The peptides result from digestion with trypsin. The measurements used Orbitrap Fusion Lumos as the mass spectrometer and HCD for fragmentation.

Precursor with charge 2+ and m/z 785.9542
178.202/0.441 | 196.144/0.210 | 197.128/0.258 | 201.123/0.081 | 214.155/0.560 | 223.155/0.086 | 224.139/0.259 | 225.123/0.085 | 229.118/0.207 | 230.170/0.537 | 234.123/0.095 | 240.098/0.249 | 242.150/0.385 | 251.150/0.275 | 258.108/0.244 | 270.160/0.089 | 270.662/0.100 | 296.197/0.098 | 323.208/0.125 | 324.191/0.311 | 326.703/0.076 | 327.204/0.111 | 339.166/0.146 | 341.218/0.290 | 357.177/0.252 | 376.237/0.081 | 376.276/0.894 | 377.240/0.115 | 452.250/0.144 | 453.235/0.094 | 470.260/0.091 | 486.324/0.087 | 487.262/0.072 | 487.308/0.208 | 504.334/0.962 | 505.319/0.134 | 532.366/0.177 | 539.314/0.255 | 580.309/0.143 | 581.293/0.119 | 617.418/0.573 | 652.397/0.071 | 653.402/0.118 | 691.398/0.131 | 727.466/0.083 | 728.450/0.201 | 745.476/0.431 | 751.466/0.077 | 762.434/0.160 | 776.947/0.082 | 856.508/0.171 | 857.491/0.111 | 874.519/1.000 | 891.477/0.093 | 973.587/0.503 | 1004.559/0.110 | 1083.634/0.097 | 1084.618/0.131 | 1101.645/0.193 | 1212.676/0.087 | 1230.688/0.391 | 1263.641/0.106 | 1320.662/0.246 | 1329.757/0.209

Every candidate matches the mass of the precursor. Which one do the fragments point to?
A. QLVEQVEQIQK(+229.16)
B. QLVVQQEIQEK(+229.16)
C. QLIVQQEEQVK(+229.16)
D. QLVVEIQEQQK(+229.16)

Option: A; peptide: QLVEQVEQIQK(+229.16).

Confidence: confident, 99%
Marked peaks: 201.123 internal-VE-CO, 214.155 a2, 224.139 b2-H2O, 225.123 b2-NH3, 229.118 internal-VE, 230.170 tag ion, 240.098 internal-EQ-H2O, 242.150 b2, 258.108 internal-EQ, 323.208 b3-H2O, 324.191 b3-NH3, 339.166 internal-VEQ-H2O, 341.218 b3, 357.177 internal-VEQ, 376.276 y1, 452.250 b4-H2O, 453.235 b4-NH3, 470.260 b4, 486.324 y2-H2O, 487.308 y2-NH3, 504.334 y2, 580.309 b5-H2O, 581.293 b5-NH3, 617.418 y3, 727.466 y4-H2O, 728.450 y4-NH3, 745.476 y4, 776.947 precursor-H2O++, 856.508 y5-H2O, 857.491 y5-NH3, 874.519 y5, 973.587 y6, 1083.634 y7-H2O, 1084.618 y7-NH3, 1101.645 y7, 1212.676 y8-H2O, 1230.688 y8, 1329.757 y9